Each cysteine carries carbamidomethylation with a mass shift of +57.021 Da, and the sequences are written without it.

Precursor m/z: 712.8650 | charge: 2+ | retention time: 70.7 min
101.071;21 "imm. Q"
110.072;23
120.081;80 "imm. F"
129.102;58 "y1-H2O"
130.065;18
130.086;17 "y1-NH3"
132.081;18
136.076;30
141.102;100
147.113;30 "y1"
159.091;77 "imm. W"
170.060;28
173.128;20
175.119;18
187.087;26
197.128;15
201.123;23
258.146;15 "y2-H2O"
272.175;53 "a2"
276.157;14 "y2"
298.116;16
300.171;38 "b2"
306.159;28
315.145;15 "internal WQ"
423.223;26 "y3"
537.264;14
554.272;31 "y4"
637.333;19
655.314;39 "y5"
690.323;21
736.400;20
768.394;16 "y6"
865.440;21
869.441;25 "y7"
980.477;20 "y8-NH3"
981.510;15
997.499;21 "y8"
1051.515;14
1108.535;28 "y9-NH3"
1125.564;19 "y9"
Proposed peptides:
1) IWQQTITMFEK - confident
Mods: none
Theoretical neutral mass: 1423.7170 Da
Mass error: -1.1 ppm
Explained intensity: 57%
Bonds covered: 9 of 10
Protein: Phosphatidylinositol-glycan-specific phospholipase D (DPMN_177083, A0A9D4E841)
Residues: 280-290
Measured neutral mass: 1423.715 Da

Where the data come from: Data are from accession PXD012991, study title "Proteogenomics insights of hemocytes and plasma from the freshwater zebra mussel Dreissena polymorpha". The sample derives from Dreissena polymorpha. Proteins were cut into peptides with trypsin. Spectrometer: Q Exactive.